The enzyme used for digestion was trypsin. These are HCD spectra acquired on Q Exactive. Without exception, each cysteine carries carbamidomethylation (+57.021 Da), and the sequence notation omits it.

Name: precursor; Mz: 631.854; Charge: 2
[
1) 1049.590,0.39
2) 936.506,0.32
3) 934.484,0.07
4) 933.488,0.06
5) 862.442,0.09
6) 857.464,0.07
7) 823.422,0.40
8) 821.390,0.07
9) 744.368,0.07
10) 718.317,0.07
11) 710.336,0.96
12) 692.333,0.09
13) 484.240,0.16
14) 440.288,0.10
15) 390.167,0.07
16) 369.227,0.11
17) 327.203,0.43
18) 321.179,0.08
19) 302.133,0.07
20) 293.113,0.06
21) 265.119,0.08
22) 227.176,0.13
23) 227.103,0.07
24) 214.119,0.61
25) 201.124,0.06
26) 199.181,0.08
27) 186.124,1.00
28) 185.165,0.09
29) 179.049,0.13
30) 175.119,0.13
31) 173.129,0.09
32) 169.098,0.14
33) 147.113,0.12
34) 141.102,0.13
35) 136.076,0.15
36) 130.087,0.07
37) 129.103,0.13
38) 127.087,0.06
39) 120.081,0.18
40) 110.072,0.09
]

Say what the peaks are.
129.103: y1-H2O, 130.087: y1-NH3, 136.076: immonium Y, 147.113: y1, 186.124: a2, 199.181: internal LL-CO, 214.119: b2, 227.103: internal PE, 227.176: internal LL, 265.119: internal EY-CO, 293.113: internal EY, 321.179: y3, 327.203: b3, 390.167: internal PEY, 440.288: b4, 484.240: y4, 692.333: y6-H2O, 710.336: y6, 823.422: y7, 936.506: y8, 1049.590: y9

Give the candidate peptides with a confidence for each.
NVLLLPEYSSK
Confidence: 99%

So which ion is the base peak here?
m/z 186.124 is identified as a2, representing the first 2 residues (NV), charge 1+, minus CO.

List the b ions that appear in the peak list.
b2, b3 and b4.

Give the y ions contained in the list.
y1, y3, y4, y6, y7, y8 and y9.